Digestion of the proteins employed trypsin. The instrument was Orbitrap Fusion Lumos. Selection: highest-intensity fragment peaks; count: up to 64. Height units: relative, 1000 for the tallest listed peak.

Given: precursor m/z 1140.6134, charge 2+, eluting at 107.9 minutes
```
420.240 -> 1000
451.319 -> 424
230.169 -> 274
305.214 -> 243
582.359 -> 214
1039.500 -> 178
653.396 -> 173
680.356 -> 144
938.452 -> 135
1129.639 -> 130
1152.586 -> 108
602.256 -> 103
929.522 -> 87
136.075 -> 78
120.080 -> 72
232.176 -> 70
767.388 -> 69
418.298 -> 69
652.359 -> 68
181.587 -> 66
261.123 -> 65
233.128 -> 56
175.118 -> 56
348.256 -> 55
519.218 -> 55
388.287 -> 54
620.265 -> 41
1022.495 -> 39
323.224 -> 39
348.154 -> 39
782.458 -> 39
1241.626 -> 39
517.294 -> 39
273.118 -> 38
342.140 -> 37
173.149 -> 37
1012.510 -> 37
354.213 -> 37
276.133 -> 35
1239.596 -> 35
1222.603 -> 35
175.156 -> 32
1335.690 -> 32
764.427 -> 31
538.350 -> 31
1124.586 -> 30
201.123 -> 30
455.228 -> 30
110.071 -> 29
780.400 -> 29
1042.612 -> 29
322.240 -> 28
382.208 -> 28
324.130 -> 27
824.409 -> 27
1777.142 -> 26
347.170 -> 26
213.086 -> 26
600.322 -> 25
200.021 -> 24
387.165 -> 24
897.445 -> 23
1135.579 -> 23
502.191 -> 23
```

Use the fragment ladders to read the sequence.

The precursor, m/z 1140.6134 with charge state 2+, has neutral mass 2279.212 Da.

The y ions, taken from the C-terminus, build up from water plus a proton (19.018):
y1 451.319: +432.301 = K(+304.21)
y2 582.359: +131.040 = M
y3 653.396: +71.037 = A
End of the y ladder to MH+: 1626.82 = unidentified residues

From a start of one proton (1.007), the b ions read from the N-terminal end:
b1 420.240: +419.233 = D with the terminal +304.21
b2 517.294: +97.054 = P
b3 680.356: +163.062 = Y
b4 767.388: +87.032 = S
b5 824.409: +57.021 = G
b6 938.452: +114.043 = N
b7 1039.500: +101.048 = T
b8 1152.586: +113.086 = L/I

Joining the ladders at b 1152.586 and y 653.396: 475.24 = unidentified residues

Putting the steps together: [TMTpro]-DPYSGNTL(475.24 Da)AMK[TMTpro]. This is not a full sequence. L = Leu or Ile.

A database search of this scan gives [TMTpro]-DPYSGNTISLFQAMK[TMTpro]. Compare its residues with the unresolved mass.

475.24 Da is SLFQ, whose residues add up to 475.243.
Peptide mass: 2279.212 Da (calculated).

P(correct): 0.99
Ion assignments: b_1 (420.240); y_1 (451.319); intact tag (305.214); y_2 (582.359); b_7 (1039.500); y_3 (653.396); b_3 (680.356); b_6 (938.452); b_8 (1152.586); immonium Y (136.075); immonium F (120.080); b_4 (767.388); a_3 (652.359); int(PY) (261.123); int(PY-CO) (233.128); int(PYSGN) (519.218); int(PYSGNT) (620.265); int(PYS) (348.154); b_2 (517.294); int(GNT) (273.118); int(FQ) (276.133); y_4-NH3 (764.427); a_8 (1124.586); int(IS) (201.123); b_5 (824.409); int(FQA) (347.170)